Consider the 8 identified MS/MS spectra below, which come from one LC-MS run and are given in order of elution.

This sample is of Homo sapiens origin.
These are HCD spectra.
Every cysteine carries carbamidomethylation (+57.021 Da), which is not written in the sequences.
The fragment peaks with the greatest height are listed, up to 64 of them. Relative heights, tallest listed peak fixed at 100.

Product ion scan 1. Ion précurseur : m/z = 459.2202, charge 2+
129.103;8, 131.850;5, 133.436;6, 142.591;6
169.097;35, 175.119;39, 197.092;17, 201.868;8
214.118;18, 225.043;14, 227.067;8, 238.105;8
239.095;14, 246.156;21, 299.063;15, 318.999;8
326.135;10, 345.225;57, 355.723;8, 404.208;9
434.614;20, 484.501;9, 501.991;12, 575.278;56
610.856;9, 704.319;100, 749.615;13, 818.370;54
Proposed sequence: VNEDDVAR
Assignment confidence: 0.99
Calculated mass: 916.4250 Da
Matched intensity: 63%
What each peak is:
175.12,y1
197.09,b2-NH3
214.12,b2
246.16,y2
326.14,b3-NH3
345.23,y3
575.28,y5
704.32,y6
818.37,y7

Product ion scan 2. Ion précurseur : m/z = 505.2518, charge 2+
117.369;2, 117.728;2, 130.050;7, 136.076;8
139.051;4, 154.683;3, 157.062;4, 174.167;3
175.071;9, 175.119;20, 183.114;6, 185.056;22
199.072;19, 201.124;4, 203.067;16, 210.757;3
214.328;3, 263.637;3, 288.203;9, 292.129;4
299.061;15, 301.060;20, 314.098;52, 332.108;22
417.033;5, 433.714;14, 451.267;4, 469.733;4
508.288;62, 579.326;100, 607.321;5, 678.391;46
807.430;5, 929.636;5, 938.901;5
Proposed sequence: DSEVAGYIR
Assignment confidence: 0.99
Calculated mass: 1008.4876 Da
Matched intensity: 74%
What each peak is:
136.08,imm. Y
175.07,a2
175.12,y1
185.06,b2-H2O
203.07,b2
288.20,y2
292.13,AGY internal
314.10,b3-H2O
332.11,b3
451.27,y3
508.29,y4
579.33,y5
678.39,y6
807.43,y7

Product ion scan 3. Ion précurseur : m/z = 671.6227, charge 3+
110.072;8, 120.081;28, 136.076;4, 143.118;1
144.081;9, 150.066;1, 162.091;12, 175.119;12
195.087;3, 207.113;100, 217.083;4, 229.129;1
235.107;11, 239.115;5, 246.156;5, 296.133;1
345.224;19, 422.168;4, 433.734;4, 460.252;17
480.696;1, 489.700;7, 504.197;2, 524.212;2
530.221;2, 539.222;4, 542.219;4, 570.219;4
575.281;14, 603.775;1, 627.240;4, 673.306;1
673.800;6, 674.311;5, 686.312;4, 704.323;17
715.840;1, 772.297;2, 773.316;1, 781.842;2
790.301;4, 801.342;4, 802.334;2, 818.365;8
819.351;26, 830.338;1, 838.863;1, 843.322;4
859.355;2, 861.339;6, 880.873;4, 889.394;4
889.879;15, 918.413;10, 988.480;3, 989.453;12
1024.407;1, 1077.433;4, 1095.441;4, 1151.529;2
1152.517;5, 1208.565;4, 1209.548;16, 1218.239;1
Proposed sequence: SFTDDTHGYAVN[+0.9840]EDDVAR
Assignment confidence: 0.99
Calculated mass: 2011.8395 Da
Matched intensity: 79%
What each peak is:
110.07,imm. H
120.08,imm. F
136.08,imm. Y
175.12,y1
195.09,HG internal
207.11,a2
217.08,TD internal
229.13,y2-NH3
235.11,b2
239.12,TH internal
246.16,y2
345.22,y3
422.17,b8-H2O++
460.25,y4
539.22,b10-H2O++
575.28,y5
673.80,y12++
686.31,y6-H2O
704.32,y6
781.84,y14++
801.34,y7-H2O
819.35,y7
843.32,b8-H2O
861.34,b8
880.87,y16-H2O++
889.88,y16++
918.41,y8
989.45,y9
1024.41,b9
1077.43,b10-H2O
1095.44,b10
1152.52,y10
1209.55,y11

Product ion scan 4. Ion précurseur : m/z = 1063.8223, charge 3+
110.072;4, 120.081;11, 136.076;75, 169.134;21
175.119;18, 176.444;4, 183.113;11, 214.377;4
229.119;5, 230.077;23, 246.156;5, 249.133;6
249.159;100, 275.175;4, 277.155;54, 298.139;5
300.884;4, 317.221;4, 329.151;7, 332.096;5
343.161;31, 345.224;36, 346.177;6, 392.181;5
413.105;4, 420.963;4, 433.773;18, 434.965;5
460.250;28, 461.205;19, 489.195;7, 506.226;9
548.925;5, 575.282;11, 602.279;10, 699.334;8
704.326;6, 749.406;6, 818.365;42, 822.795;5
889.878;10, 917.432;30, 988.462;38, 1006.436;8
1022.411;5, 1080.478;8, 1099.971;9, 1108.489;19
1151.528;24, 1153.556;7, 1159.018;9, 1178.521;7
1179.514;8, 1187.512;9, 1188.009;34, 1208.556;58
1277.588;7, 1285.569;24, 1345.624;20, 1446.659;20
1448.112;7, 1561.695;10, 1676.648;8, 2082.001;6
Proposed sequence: LYIDNPVGTGFSFTDDTHGYAVNEDDVAR via the M+1 peak
Assignment confidence: 0.90
Calculated mass: 3187.4371 Da
Matched intensity: 79%
What each peak is:
110.07,imm. H
120.08,imm. F
136.08,imm. Y
175.12,y1
229.12,ID internal
230.08,DN internal
246.16,y2
249.16,a2
277.16,b2
343.16,IDN internal
345.22,y3
392.18,YID internal
460.25,y4
506.23,YIDN internal
575.28,y5
602.28,b5-NH3
699.33,b6-NH3
704.33,y6
818.37,y7
917.43,y8
988.46,y9
1006.44,y18++
1099.97,y20-NH3++
1108.49,y20++
1151.53,y10
1159.02,y21++
1178.52,y22-H2O++
1187.51,y22++
1188.01,y22++ M+1
1208.56,y11
1285.57,y24++
1345.62,y12
1446.66,y13
1448.11,y27-NH3++
1561.70,y14

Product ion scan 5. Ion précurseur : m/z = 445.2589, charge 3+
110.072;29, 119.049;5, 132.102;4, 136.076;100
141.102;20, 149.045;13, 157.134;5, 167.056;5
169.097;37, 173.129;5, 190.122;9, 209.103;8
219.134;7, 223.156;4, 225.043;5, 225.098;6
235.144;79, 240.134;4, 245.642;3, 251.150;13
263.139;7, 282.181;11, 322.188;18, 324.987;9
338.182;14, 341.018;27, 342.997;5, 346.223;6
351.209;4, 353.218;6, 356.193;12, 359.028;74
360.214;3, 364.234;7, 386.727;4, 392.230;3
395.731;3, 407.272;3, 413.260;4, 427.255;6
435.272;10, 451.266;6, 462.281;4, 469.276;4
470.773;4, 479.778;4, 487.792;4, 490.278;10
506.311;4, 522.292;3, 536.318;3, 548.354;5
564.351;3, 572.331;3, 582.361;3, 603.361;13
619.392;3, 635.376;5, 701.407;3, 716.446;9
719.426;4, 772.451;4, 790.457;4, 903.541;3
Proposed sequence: YVPAIAHLIHSL
Assignment confidence: 0.99
Calculated mass: 1332.7554 Da
Matched intensity: 67%
What each peak is:
110.07,imm. H
132.10,y1
136.08,imm. Y
141.10,PA-CO internal
169.10,PA internal
209.10,AH internal
219.13,y2
223.16,HL-CO internal
225.10,HS internal
235.14,y4++
251.15,HL internal
263.14,b2
282.18,PAI internal
322.19,IAH internal
338.18,y3-H2O
351.21,y6-H2O++
353.22,PAIA internal
356.19,y3
360.21,y6++
364.23,HLI internal
386.73,y7-H2O++
395.73,y7++
435.27,IAHL internal
451.27,y4-H2O
469.28,y4
487.79,y9++
490.28,PAIAH internal
536.32,y10++
564.35,y5-H2O
582.36,y5
603.36,PAIAHL internal
701.41,y6-H2O
719.43,y6
772.45,y7-H2O
790.46,y7
903.54,y8

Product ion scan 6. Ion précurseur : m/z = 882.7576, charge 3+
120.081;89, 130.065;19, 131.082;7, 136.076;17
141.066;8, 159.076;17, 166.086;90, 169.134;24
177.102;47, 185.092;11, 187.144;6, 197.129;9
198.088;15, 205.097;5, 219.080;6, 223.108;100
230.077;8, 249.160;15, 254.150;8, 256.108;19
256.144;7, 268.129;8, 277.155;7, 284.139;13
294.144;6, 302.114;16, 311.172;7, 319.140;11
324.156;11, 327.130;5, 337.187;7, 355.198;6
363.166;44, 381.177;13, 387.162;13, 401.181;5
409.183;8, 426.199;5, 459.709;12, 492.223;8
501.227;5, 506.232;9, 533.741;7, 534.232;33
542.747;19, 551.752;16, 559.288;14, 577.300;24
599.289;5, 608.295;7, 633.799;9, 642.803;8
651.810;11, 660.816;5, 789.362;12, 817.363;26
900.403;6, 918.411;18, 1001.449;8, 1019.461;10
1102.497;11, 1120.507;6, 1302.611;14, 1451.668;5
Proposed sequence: DRDFPWTTTLSMLYIDNPVGTGF
Assignment confidence: 0.99
Calculated mass: 2645.2472 Da
Matched intensity: 77%
What each peak is:
120.08,imm. F
131.08,GT-CO internal
136.08,imm. Y
141.07,GT-H2O internal
159.08,GT internal
166.09,y1
169.13,PV-CO internal
197.13,PV internal
205.10,y2-H2O
219.08,SM internal
223.11,y2
230.08,DN internal
249.16,LY-CO internal
254.15,PVG internal
256.14,PW-CO internal
277.16,LY internal
284.14,PW internal
311.17,NPV internal
324.16,y3
327.13,DNP internal
355.20,PVGT internal
363.17,y4-H2O
381.18,y4
387.16,b3
409.18,b6++
426.20,DNPV internal
459.71,b7++
501.23,b8-H2O++
506.23,a4
534.23,b4
551.75,b9-H2O++
559.29,y6-H2O
577.30,y6
608.30,b10-H2O++
651.81,b11-H2O++
660.82,b11++
817.36,b6
900.40,b7-H2O
918.41,b7
1001.45,b8-H2O
1019.46,b8
1102.50,b9-H2O
1120.51,b9
1302.61,b11-H2O
1451.67,b12

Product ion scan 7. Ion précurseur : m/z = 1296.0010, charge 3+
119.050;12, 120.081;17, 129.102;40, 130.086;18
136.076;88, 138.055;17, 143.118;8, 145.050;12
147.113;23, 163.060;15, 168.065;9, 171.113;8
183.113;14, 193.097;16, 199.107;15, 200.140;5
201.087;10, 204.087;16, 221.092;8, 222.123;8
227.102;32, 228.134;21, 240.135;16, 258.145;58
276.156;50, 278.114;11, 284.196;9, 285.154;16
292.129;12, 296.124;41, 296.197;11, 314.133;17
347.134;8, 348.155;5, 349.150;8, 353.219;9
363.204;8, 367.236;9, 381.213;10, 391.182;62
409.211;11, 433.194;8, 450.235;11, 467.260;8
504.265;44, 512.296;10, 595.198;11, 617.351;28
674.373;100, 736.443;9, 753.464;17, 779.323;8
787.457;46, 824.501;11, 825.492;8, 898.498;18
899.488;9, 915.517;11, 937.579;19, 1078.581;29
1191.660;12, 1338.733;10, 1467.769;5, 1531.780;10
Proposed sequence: KINLNGIAIGDGYSDPESIIGGYAEFLYQIGLLDEK
Assignment confidence: 0.90
Calculated mass: 3884.9724 Da
Matched intensity: 79%
What each peak is:
120.08,imm. F
129.10,y1-H2O
130.09,y1-NH3
136.08,imm. Y
143.12,GI-CO internal
147.11,y1
171.11,GI internal
193.10,GY-CO internal
199.11,PE-CO internal
200.14,IN-CO internal
201.09,AE internal
221.09,GY internal
227.10,PE internal
228.13,IN internal
258.15,y2-H2O
276.16,y2
278.11,GGY internal
284.20,IIG internal
285.15,LNG internal
292.13,YQ internal
296.12,PES-H2O internal
314.13,PES internal
348.16,AEF internal
349.15,GGYA internal
391.18,y3
504.27,y4
617.35,y5
674.37,y6
736.44,b7-NH3
753.46,b7
787.46,y7
824.50,b8
898.50,y8-NH3
915.52,y8
937.58,b9
1078.58,y9
1191.66,y10
1338.73,y11
1467.77,y12
1531.78,b15

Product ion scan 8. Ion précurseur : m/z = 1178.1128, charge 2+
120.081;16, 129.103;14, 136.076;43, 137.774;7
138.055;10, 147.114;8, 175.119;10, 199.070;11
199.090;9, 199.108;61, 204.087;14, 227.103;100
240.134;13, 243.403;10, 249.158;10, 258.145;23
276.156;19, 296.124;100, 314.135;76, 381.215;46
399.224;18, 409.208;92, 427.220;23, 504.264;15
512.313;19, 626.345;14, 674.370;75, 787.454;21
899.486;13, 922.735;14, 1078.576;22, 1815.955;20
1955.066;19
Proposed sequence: PESIIGGYAEFLYQIGLLDEK
Assignment confidence: 0.90
Calculated mass: 2354.2046 Da
Matched intensity: 75%
What each peak is:
120.08,imm. F
129.10,y1-H2O
136.08,imm. Y
147.11,y1
199.11,a2
227.10,b2
258.15,y2-H2O
276.16,y2
296.12,b3-H2O
314.14,b3
399.22,a4
409.21,b4-H2O
427.22,b4
504.26,y4
674.37,y6
787.45,y7
1078.58,y9